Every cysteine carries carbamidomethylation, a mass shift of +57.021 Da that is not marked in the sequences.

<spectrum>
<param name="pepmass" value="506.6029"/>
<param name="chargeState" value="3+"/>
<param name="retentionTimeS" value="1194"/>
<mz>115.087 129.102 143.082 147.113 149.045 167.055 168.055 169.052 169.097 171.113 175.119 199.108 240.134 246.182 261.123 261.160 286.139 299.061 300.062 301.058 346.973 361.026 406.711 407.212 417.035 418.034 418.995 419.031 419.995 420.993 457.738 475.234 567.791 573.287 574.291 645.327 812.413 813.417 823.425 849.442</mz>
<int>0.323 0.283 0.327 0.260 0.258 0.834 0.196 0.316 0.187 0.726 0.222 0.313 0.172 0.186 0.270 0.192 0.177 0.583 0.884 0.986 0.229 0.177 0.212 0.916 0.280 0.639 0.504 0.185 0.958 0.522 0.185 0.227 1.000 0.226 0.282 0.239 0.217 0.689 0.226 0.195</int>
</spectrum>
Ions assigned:
* 147.113 = y1 +K
* 849.442 = y8
* 567.791 = y11^2 +PST
* 143.082 = b2 +AA
* 129.102 = y1-H2O
* 115.087 = a2
Interpretation: AALGAPSTSASK[GG]ASGK
Estimated confidence: low
Other candidates: AALGAPSTSASKASGK[GG], very low
Localization is not certain.
Source protein: Wd40 repeat-like protein (A0A0F7SPD0)

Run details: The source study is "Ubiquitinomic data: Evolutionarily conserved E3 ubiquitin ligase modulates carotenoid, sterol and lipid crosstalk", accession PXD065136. The biological material was derived from Phaffia rhodozyma. Recorded for this sample: strain: CBS 6938; genotype: wild type; material: cells; time: 12 h culture; extract: K-ε-GG ubiquitin remnant peptide enrichment. Protein digestion was performed with trypsin. These are HCD spectra acquired on Q Exactive HF-X.